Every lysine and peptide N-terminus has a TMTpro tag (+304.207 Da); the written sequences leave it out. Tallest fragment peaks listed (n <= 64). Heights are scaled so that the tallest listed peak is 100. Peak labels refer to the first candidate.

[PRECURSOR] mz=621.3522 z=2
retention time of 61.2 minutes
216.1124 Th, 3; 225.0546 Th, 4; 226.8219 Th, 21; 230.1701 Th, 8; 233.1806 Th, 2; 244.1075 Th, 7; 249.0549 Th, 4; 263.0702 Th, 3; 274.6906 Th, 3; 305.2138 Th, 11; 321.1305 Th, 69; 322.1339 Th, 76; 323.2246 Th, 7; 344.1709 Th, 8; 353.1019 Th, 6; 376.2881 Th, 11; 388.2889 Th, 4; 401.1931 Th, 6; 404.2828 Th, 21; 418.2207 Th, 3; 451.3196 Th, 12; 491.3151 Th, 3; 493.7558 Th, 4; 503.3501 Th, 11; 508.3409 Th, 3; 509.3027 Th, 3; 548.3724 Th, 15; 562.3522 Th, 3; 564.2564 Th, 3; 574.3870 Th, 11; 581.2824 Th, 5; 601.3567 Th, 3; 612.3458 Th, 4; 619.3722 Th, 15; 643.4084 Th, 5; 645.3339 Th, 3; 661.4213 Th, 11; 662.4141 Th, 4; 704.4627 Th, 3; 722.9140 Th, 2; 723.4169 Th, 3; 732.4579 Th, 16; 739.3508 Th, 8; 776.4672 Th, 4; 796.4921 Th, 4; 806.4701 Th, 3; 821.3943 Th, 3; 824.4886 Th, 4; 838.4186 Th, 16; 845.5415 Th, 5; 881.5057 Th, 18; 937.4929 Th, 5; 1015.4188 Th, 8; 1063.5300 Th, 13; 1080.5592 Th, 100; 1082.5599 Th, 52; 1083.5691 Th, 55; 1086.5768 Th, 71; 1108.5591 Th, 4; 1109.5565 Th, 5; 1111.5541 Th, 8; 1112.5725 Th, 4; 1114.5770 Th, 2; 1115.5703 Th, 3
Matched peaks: 418.22: y3 +GWR; 581.28: y4 +Y; 739.35: y6 +AS; 838.42: y7 +V; 404.28: b1 +V; 503.35: b2 +V; 574.39: b3 +A; 661.42: b4 +S; 824.49: b5 +Y; 881.51: b6 +G; 344.17: y2-NH3; 401.19: y3-NH3; 564.26: y4-NH3; 821.39: y7-NH3; 643.41: b4-H2O; 806.47: b5-H2O; 376.29: a1; 796.49: a5; 612.35: precursor-H2O++; 305.21: tag ion
Ranking:
* VVASYGWR (0.99)
Modifications: only the fixed ones; Theoretical neutral mass: 1240.6889 Da; Precursor mass error: +0.8 ppm; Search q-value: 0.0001; Measured neutral mass: 1240.690 Da

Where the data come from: The digest was prepared with trypsin. The data come from Orbitrap Fusion Lumos.